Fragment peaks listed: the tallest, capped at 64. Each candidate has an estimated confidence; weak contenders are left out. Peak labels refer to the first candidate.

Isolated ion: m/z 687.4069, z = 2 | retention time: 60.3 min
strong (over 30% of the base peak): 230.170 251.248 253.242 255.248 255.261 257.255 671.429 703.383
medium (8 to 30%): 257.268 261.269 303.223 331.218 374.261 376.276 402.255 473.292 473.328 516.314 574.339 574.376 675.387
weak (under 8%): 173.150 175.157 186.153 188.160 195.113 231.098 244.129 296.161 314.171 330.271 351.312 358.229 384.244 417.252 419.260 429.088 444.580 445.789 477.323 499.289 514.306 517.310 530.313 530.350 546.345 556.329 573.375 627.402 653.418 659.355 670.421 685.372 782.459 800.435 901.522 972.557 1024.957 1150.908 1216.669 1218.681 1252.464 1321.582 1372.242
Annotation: 376.276 y1 +K[TMT6plex], 477.323 y2 +T, 574.376 y3 +P, 671.429 y4 +P, 901.522 y6 +TE, 972.557 y7 +A, 331.218 b1 +[TMT6plex]-T, 402.255 b2 +A, 473.292 b3 +A, 574.339 b4 +T, 703.383 b5 +E, 800.435 b6 +P, 653.418 y4-H2O, 782.459 y5-H2O, 384.244 b2-H2O, 556.329 b4-H2O, 685.372 b5-H2O, 303.223 a1, 374.261 a2, 546.345 a4, 675.387 a5, 244.129 AAT internal, 296.161 PPT internal, 230.170 intact tag
Sequence: [TMT6plex]-TAATEPPTK[TMT6plex]
Reliability: almost certain, 99%
Close rivals: none
Calculated monoisotopic mass: 1372.7968 Da; Intensity explained: 43%; Bonds covered: 8 of 8; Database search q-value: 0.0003

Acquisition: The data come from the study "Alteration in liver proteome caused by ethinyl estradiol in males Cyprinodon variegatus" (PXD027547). The sample was obtained from Cyprinodon variegatus. Sample conditions: run type: fraction series; material: liver; sex: male; TMT mix: 5 ethinyl estradiol 100 ng/L pools and 5 solvent control (DMSO) pools; time: 7 days exposure. Digestion protease: trypsin. The data come from LTQ Orbitrap Elite.